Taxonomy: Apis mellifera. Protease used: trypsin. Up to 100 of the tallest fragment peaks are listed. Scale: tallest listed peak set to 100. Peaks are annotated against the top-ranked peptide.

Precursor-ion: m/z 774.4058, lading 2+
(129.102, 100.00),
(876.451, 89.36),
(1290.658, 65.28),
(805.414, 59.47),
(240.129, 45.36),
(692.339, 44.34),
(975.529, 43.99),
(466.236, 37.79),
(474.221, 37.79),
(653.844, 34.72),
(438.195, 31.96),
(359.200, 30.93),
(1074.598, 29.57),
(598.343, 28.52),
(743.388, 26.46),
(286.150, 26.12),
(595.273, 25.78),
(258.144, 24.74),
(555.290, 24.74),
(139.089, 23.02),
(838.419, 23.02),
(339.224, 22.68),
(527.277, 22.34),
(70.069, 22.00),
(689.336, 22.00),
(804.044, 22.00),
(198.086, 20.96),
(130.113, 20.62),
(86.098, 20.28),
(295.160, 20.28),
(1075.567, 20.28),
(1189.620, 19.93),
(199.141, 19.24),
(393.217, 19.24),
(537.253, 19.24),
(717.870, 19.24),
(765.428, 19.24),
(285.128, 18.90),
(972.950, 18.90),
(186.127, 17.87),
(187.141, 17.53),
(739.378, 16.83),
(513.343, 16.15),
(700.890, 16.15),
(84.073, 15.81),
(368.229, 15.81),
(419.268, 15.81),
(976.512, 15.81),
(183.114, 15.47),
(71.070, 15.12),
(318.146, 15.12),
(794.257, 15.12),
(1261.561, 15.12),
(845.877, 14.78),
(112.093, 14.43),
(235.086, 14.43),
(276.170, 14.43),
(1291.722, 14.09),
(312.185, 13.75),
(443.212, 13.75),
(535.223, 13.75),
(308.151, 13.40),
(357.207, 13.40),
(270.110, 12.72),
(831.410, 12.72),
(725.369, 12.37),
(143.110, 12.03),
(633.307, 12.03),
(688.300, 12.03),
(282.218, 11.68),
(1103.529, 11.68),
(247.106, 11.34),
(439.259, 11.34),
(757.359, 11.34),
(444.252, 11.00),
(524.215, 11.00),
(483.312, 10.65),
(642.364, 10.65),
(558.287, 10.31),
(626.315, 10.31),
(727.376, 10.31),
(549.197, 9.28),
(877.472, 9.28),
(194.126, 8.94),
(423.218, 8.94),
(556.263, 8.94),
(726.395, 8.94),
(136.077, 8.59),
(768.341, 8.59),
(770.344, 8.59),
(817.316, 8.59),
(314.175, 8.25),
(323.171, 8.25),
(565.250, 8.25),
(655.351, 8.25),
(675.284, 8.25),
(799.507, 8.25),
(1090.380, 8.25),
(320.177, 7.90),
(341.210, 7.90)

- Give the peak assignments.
  * 466.236 = y4
* 595.273 = y5
* 692.339 = y6
* 805.414 = y7
* 876.451 = y8
* 975.529 = y9
* 1074.598 = y10
* 1189.620 = y11
* 1290.658 = y12
* 258.144 = b2
* 359.200 = b3
* 474.221 = b4
* 743.388 = b7
* 675.284 = y6-17
* 700.890 = y13-18^2+
* 240.129 = b2-18
* 555.290 = b5-18
* 556.263 = b5-17
* 655.351 = b6-17
* 725.369 = b7-18
* 314.175 = internal DVV
* 86.098 = imm(L/I)

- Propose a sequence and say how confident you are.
  EKTDVVAIPEFGSR (prob. 0.99)

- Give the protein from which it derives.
  Uncharacterized protein LOC102655422 (LOC102655422, A0A7M7SS01), residues 18 to 31.

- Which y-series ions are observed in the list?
  y4, y5, y6, y7, y8, y9, y10, y11 and y12.